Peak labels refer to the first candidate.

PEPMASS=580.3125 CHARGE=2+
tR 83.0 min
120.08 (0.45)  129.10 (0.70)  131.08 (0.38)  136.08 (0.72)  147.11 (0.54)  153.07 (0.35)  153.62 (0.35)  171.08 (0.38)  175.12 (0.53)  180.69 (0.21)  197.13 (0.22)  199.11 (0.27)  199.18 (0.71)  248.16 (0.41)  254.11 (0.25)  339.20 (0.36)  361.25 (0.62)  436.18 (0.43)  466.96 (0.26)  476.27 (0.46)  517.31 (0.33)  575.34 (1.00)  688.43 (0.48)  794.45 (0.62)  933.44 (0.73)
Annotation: y(1) 147.11, y(2) 248.16, y(3) 361.25, y(4) 476.27, y(5) 575.34, y(1)-H2O 129.10
Candidates: {"[Gln->pyro-Glu]-QTASTIVDLTK": "99%"}
Formula: C50H86N12O19 | Calculated mass: 1158.6132 Da | Mass error: -2.4 ppm | Observed mass: 1158.610 Da

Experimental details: Sample details: organism: Clostridium kluyveri-dominated enrichment culture; material: cell pellet; medium: mineral medium. Proteins were subjected to digestion with trypsin. How were the spectra acquired? On Q Exactive, using HCD.